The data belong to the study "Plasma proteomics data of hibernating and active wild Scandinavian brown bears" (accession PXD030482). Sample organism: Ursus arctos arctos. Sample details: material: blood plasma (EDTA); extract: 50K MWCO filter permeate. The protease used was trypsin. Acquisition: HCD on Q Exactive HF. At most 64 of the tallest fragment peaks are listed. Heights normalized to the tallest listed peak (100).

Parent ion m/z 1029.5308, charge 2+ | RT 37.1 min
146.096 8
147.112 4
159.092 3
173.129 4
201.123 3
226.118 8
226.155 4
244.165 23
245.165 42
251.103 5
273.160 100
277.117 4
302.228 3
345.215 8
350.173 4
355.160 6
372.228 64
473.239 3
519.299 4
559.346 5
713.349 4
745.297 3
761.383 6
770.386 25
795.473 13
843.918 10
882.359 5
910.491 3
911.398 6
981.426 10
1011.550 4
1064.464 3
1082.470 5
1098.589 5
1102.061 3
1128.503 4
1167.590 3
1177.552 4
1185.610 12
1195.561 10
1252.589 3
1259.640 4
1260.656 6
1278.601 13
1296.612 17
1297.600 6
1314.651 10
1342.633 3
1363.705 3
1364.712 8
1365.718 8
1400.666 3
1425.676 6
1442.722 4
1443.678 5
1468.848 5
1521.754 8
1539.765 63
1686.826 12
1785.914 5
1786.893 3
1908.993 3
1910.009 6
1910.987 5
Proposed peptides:
1) [Delta:H(2)C(2)]-VFVFPQESSTDHVTLTPK (highly likely, 85%)
Modified residues: an acetaldehyde adduct on the N-terminus; Calculated monoisotopic mass: 2057.0470 Da; Share of listed intensity explained: 72%; Backbone bonds with an ion: 15 of 17; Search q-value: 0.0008; Neutral mass: 2057.047 Da; Order taken from the database: V1-F2, T14-L15
Peaks accounted for: 147.112 -> y1, 244.165 -> y2, 345.215 -> y3, 559.346 -> y5, 795.473 -> y7, 910.491 -> y8, 1011.550 -> y9, 1098.589 -> y10, 1185.610 -> y11, 1314.651 -> y12, 1442.722 -> y13, 1539.765 -> y14, 770.386 -> y14(2+), 1686.826 -> y15, 843.918 -> y15(2+), 1785.914 -> y16, 273.160 -> b2, 372.228 -> b3, 519.299 -> b4, 1400.666 -> b12, 226.155 -> y2-H2O, 1167.590 -> y11-H2O, 1425.676 -> y13-NH3, 713.349 -> y13-NH3(2+), 1521.754 -> y14-H2O, 761.383 -> y14-H2O(2+), 245.165 -> a2, 173.129 -> internal-VT-CO, 201.123 -> internal-VT, 226.118 -> internal-PQ, 355.160 -> internal-PQE